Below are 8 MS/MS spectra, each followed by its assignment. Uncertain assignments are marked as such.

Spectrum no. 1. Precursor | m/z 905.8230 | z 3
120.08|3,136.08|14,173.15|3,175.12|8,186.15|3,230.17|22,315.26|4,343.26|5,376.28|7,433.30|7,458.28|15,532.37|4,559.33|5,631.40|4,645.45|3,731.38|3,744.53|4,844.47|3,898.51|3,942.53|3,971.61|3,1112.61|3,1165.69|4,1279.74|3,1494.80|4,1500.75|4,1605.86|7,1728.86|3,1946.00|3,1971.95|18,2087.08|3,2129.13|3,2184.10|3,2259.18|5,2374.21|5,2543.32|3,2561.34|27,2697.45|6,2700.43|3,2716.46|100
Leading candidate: [+229.1629]-LDESGITYIGAEVEAGDVLVGK[+229.1629] with a sodium ion in place of a proton (+21.982 Da) (unlocalised)
Estimated probability: 90%
Taxon: Cupriavidus necator
Interpreted peaks:
136.08	imm Y
230.17	intact tag
315.26	a1
343.26	b1
376.28	y1
433.30	y2
458.28	b2
532.37	y3
559.33	a3
645.45	y4
731.38	b5
744.53	y5
844.47	b6
1494.80	y13
1728.86	b14
1971.95	b17
2129.13	y19
2184.10	b19

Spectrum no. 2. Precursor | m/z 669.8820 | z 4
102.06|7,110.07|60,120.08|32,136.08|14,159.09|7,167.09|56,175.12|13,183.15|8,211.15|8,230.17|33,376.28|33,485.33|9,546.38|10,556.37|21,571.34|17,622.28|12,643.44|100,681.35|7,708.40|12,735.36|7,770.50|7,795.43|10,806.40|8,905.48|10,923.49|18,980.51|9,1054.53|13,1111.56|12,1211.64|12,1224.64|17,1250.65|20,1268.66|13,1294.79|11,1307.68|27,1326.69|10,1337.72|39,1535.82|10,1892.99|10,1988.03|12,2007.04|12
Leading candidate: [+229.1629]-AAAQHSQMLTPLFTH[+57.0215]IPGLK[+229.1629]
Estimated probability: 70%
Interpreted peaks:
110.07	imm H
120.08	imm F
183.15	internal PL-CO
211.15	internal PL
230.17	intact tag
376.28	y1
546.38	y3
571.34	b4
643.44	y4
708.40	b5
795.43	b6
905.48	b7-H2O
923.49	b7
1054.53	b8
1250.65	b10-H2O
1268.66	b10
1294.79	y9-NH3

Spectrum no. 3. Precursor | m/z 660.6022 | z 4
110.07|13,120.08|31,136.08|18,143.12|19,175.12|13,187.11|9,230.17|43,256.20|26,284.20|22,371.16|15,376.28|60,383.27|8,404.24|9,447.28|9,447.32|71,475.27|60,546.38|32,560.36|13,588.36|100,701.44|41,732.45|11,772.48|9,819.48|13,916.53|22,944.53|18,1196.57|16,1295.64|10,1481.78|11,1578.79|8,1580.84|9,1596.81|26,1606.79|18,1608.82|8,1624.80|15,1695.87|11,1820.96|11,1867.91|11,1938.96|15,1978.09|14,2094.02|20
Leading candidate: [+229.1629]-SSALLAGDVDVIESVPSADVAK[+229.1629] plus a calcium ion in place of two protons (+37.947 Da), site not determined
Estimated probability: 90%
Taxon: Cupriavidus necator
Interpreted peaks:
187.11	internal SV
230.17	intact tag
371.16	internal PSAD
376.28	y1
404.24	b2
447.28	a3
447.32	y2
475.27	b3
546.38	y3
560.36	a4
588.36	b4
701.44	b5
732.45	y5
772.48	b6
819.48	y6
916.53	y7
944.53	b8
1481.78	y12
1578.79	y13-H2O
1596.81	y13
1606.79	b14-H2O
1624.80	b14
1695.87	y14
1867.91	y16
1938.96	y17
2094.02	b19

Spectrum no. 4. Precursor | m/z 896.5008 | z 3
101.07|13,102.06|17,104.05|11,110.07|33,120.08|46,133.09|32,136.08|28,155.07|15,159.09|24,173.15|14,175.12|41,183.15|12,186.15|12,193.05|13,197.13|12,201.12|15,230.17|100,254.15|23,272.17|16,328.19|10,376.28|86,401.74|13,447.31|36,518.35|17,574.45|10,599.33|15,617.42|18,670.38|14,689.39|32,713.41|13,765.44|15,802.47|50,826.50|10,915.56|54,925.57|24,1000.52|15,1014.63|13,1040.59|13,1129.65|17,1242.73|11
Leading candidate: [+229.1629]-MINTLIVDLIETTSSNIAAANPR isolated at M+1
Estimated probability: 90%
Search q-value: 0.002; Taxon: Cupriavidus necator
Interpreted peaks:
102.06	imm E
104.05	imm M
175.12	y1
230.17	intact tag
272.17	y2
328.19	internal IVD
599.33	y6
689.39	b4
802.47	b5
915.56	b6
1000.52	y10
1014.63	b7
1129.65	b8
1242.73	b9

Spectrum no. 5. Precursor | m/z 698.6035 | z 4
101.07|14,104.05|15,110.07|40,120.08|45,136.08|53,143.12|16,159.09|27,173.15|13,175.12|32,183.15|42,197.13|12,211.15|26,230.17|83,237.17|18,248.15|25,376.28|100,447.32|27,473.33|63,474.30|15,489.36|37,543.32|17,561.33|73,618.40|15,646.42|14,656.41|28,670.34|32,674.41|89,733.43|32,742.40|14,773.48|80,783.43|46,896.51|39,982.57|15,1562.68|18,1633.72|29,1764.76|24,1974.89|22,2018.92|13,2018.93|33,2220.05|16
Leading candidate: [+229.1629]-MLSIVPLMAGGGMYETGAGGSAPK[+229.1629] plus a calcium ion in place of two protons (+37.947 Da), site not determined
Estimated probability: 40%
Interpreted peaks:
104.05	imm M
136.08	imm Y
183.15	internal PL-CO
197.13	internal VP
211.15	internal PL
230.17	intact tag
237.17	y2++
376.28	y1
473.33	y2
474.30	b2
543.32	b3-H2O
561.33	b3
646.42	a4
656.41	b4-H2O
674.41	b4
773.48	b5
2018.92	y19

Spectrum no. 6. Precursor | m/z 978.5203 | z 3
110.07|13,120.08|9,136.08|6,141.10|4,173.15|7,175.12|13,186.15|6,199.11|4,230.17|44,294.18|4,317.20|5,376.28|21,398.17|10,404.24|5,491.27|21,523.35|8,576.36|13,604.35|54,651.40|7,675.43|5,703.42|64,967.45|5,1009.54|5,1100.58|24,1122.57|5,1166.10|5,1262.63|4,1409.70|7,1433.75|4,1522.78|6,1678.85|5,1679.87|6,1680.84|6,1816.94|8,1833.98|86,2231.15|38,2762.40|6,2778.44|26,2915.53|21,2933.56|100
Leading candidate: unknown

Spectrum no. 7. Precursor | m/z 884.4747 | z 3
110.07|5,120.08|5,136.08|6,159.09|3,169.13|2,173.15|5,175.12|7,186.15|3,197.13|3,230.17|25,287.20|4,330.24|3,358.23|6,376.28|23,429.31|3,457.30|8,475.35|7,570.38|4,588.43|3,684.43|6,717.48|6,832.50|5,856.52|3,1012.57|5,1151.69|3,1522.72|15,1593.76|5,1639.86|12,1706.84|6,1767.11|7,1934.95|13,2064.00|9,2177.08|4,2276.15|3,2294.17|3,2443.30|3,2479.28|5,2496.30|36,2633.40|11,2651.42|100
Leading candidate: [+229.1629]-GAVLNVNDAAAC[+57.0215]DALIDEIVK[+229.1629] + a sodium ion in place of a proton (+21.982 Da) (site open)
Estimated probability: 90%
Taxon: Cupriavidus necator
Interpreted peaks:
230.17	intact tag
330.24	a2
358.23	b2
376.28	y1
429.31	a3
457.30	b3
475.35	y2
570.38	b4
588.43	y3
684.43	b5
717.48	y4
832.50	y5
1012.57	b8
1522.72	b13
1593.76	b14
1639.86	y13
1706.84	b15
1934.95	b17
2064.00	b18
2177.08	b19
2276.15	b20
2651.42	precursor

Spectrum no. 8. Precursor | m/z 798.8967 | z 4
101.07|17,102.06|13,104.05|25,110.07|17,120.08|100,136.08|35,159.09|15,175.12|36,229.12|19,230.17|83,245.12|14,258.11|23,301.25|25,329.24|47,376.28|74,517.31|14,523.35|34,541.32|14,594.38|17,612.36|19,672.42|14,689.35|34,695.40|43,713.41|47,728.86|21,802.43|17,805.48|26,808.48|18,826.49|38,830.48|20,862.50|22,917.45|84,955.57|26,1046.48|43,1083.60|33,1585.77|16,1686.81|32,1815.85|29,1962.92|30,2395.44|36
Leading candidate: [+229.1629]-VPDATLQEFFETEGNGC[+57.0215]ALGPNAFK[+229.1629] with a sodium ion in place of a proton (+21.982 Da); the site is not settled
Estimated probability: 90%
Taxon: Cupriavidus necator
Interpreted peaks:
101.07	imm Q
102.06	imm E
120.08	imm F
230.17	intact tag
258.11	internal QE
301.25	a1
329.24	b1
376.28	y1
523.35	y2
541.32	b3
594.38	y3
612.36	b4
695.40	b5-H2O
713.41	b5
805.48	y5
808.48	b6-H2O
826.49	b6
862.50	y6
1046.48	y17-H2O++
1083.60	b8
1585.77	y13
1686.81	y14
1815.85	b14
1962.92	y16

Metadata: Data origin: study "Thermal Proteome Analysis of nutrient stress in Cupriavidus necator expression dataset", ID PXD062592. This one is from Cupriavidus necator H16. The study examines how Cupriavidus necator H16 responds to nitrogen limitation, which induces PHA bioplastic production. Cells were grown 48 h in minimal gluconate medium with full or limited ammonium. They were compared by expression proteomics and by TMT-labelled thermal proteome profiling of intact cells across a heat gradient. The peptides come from proteins digested with trypsin. What were the spectra measured on? Q Exactive. Fragments with a clear isotope pattern were recalculated as singly charged ions.